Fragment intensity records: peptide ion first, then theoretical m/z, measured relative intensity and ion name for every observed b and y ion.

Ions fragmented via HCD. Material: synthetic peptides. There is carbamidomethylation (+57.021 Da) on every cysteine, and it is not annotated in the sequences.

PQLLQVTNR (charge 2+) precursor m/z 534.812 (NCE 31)
175.119,4 y(1);
226.119,76 b(2);
289.162,3 y(2);
339.203,34 b(3);
390.210,13 y(3);
452.287,7 b(4);
486.285,3 y(8)^2+;
489.278,19 y(4);
580.345,3 b(5);
617.337,39 y(5);
679.414,2 b(6);
730.421,60 y(6);
843.505,100 y(7);
971.563,24 y(8)

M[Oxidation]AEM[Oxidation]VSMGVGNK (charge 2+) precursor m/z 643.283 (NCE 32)
147.113,33 y(1);
219.080,78 b(2);
261.156,17 y(2);
318.177,63 y(3);
348.122,54 b(3);
417.246,11 y(4);
474.267,44 y(5);
495.158,20 b(4);
534.247,4 y(10)^2+;
594.226,9 b(5);
605.308,28 y(6);
692.340,100 y(7);
791.408,43 y(8);
938.443,29 y(9);
1067.486,24 y(10);
1138.523,6 y(11)

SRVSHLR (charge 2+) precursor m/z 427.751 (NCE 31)
175.119,100 y(1);
244.140,13 b(2);
256.651,3 y(4)^2+;
284.154,26 b(5)^2+;
288.203,11 y(2);
306.185,8 y(5)^2+;
340.696,12 b(6)^2+;
343.209,3 b(3);
384.235,7 y(6)^2+;
425.262,12 y(3);
430.241,7 b(4);
512.294,43 y(4);
567.300,62 b(5);
611.362,69 y(5);
680.384,36 b(6)

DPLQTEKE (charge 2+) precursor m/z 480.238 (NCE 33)
148.060,42 y(1);
213.087,100 b(2);
276.155,93 y(2);
326.171,49 b(3);
374.198,4 y(6)^2+;
405.198,27 y(3);
422.724,66 y(7)^2+;
454.230,27 b(4);
506.246,74 y(4);
555.277,7 b(5);
634.304,62 y(5);
684.320,5 b(6);
747.388,55 y(6);
844.441,4 y(7)